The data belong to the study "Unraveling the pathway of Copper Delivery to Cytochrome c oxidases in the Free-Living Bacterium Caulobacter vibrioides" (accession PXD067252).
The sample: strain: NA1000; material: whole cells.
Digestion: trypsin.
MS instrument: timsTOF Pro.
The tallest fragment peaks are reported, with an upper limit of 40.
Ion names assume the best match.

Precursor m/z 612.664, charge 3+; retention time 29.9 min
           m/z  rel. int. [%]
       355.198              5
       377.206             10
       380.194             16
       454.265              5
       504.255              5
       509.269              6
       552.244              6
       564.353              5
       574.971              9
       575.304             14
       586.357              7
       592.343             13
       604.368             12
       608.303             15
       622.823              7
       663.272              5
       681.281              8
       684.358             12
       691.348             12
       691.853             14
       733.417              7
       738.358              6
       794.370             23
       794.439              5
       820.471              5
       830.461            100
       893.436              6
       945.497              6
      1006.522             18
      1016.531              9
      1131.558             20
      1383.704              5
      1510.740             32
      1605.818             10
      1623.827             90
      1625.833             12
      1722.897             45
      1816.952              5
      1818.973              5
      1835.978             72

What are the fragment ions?
y3: 377.206
y5: 604.368
y6: 733.417
y7: 830.461
y8: 945.497
y9: 1016.531
y10: 1131.558
y11++: 622.823
y12++: 691.348
y13: 1510.740
y13+++: 504.255
y14: 1623.827
y15: 1722.897
y15+++: 574.971
b5: 592.343
b7: 820.471
b9: 1006.522
y5-H2O: 586.357
y14-H2O: 1605.818
a5: 564.353
p: 1835.978
PEK internal: 355.198
IEH internal: 380.194
PEKV internal: 454.265
PEKVTE internal: 684.358
y15+++ iso1: 575.304
y12++ iso1: 691.853

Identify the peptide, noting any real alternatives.
IVIEHLDADPEKVTEK
Reliability: 99%